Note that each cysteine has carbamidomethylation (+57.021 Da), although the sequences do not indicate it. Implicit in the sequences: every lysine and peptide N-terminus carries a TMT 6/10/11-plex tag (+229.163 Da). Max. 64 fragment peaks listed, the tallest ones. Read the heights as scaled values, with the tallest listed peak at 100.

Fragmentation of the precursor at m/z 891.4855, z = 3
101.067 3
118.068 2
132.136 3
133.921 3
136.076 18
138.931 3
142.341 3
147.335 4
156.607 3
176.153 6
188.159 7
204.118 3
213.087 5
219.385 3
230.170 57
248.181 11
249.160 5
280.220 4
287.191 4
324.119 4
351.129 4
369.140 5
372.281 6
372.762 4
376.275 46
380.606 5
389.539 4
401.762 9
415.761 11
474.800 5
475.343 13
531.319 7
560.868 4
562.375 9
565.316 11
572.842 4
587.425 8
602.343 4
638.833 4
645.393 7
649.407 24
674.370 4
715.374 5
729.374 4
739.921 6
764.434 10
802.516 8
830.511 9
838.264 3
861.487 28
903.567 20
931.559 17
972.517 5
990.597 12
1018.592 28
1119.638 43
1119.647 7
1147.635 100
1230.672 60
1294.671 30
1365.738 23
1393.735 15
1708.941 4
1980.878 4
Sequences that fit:
1. KGGETSEM[Oxidation]YLIQPDSSVK (confidence 99%)
Modifications: oxidation on M8
Elemental formula: C108[13C]12H197N24[15N]3O38S
Explained intensity: 75%
Source protein: Fibrinogen beta chain (FGB, P02675)
Protein's organism: Homo sapiens
Annotated peaks: 136.076 imm. Y | 213.087 int(PD) | 230.170 tag ion | 376.275 y1 | 415.761 b4++ | 475.343 y2 | 562.375 y3 | 565.316 b7-H2O++ | 587.425 b1 | 638.833 b8-H2O++ | 649.407 y4 | 729.374 b9++ | 764.434 y5 | 802.516 a4 | 830.511 b4 | 861.487 y6 | 903.567 a5 | 931.559 b5 | 972.517 y7-NH3 | 990.597 a6 | 1018.592 b6 | 1119.638 a7 | 1147.635 b7 | 1230.672 b8-CH4SO | 1294.671 b8 | 1393.735 b9-CH4SO

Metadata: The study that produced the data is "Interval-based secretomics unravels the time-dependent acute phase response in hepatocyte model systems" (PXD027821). Derived from Homo sapiens. Experimental condition: material: secretome (cell culture supernatant). For digestion, trypsin was used. The instrument was Q Exactive.